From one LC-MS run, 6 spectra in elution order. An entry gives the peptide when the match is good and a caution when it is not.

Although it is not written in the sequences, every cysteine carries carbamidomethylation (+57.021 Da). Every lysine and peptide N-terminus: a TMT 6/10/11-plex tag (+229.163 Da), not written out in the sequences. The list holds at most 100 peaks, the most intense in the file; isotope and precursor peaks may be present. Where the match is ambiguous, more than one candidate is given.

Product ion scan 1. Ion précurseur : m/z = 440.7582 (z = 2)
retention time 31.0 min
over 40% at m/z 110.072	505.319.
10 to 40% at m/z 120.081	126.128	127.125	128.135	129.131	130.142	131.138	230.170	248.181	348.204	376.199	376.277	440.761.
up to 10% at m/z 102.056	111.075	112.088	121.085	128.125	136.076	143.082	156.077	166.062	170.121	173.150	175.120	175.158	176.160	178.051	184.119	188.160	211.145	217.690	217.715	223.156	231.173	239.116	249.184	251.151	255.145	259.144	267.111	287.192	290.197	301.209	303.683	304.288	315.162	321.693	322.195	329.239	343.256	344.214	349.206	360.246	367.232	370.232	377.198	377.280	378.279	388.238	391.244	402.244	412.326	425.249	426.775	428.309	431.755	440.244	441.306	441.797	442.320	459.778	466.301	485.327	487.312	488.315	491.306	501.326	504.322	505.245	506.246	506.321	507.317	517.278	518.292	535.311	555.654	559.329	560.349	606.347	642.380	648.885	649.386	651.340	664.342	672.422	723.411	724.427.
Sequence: none found

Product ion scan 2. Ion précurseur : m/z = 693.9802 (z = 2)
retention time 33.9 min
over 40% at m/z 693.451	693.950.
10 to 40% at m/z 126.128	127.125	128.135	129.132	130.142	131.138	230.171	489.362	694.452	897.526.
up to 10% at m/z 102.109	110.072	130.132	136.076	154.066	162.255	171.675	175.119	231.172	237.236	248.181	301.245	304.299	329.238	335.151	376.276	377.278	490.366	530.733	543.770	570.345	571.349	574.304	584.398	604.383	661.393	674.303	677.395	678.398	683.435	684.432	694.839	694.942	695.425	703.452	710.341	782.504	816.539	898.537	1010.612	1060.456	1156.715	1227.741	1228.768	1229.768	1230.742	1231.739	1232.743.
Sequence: none found

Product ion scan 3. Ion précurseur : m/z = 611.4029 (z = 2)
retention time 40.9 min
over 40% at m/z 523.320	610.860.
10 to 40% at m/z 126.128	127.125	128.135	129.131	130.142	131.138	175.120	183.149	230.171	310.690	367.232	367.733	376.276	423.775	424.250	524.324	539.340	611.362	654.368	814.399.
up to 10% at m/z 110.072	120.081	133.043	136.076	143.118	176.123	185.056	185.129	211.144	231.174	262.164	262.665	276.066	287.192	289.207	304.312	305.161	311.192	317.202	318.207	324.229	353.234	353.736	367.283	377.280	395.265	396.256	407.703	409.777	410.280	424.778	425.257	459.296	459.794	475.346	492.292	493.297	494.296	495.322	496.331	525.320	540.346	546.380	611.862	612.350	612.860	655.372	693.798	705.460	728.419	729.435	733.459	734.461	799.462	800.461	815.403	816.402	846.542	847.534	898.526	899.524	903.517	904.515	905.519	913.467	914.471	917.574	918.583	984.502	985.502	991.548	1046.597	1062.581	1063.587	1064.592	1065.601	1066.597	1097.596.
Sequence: no peptide assigned
Some peaks fit a peptide that may have been co-isolated: GHVPLLAVCDYK, 3+, precursor 610.68. Ions: y1 376.276, b2 424.250, b3 523.320, y2 539.340, y3 654.368, b5 733.459, y4 814.399, b6 846.542, y5 913.467, b7 917.574, y6 984.502

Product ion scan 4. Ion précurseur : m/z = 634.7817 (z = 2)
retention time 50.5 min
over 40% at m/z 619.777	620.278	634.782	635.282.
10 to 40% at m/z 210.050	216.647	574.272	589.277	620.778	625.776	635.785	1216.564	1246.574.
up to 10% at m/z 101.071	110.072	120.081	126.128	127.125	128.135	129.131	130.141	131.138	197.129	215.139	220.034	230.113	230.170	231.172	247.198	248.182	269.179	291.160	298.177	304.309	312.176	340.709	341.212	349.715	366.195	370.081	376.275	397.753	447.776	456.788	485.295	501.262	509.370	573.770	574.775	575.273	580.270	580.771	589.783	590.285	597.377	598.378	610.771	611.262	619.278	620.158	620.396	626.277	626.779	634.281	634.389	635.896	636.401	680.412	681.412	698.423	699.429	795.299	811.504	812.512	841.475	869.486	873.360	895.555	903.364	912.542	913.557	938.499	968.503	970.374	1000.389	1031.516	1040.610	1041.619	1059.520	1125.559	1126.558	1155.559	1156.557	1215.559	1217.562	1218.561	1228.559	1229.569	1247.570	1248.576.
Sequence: no reliable match

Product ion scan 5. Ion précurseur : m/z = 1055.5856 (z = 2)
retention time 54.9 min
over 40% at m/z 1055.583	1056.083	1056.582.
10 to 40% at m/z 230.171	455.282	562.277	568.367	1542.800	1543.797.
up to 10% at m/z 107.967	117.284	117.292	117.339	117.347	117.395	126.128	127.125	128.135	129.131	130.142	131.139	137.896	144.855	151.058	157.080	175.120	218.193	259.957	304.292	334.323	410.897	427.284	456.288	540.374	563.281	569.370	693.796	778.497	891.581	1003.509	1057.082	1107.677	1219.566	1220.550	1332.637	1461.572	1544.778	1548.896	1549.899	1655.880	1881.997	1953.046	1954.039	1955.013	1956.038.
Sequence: no peptide assigned

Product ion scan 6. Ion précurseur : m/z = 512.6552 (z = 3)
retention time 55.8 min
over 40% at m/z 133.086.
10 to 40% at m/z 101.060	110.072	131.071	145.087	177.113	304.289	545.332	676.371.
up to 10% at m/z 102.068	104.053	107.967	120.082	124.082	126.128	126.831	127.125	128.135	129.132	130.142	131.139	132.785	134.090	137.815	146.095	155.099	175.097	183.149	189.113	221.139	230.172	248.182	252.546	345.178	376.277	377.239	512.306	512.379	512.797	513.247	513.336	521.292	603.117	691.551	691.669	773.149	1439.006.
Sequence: not identified

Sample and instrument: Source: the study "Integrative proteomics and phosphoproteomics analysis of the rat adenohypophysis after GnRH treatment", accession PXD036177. Organism: Rattus norvegicus. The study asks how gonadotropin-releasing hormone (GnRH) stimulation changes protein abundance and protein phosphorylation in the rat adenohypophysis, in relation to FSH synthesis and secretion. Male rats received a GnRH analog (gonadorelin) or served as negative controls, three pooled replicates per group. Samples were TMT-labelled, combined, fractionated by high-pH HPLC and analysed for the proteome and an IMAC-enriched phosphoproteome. Conditions of this sample: material: adenohypophysis; multiplexed conditions: negative control and GnRH (gonadorelin) treated. Digestion protease: trypsin. The spectra come from Q Exactive HF, and fragmentation was by HCD.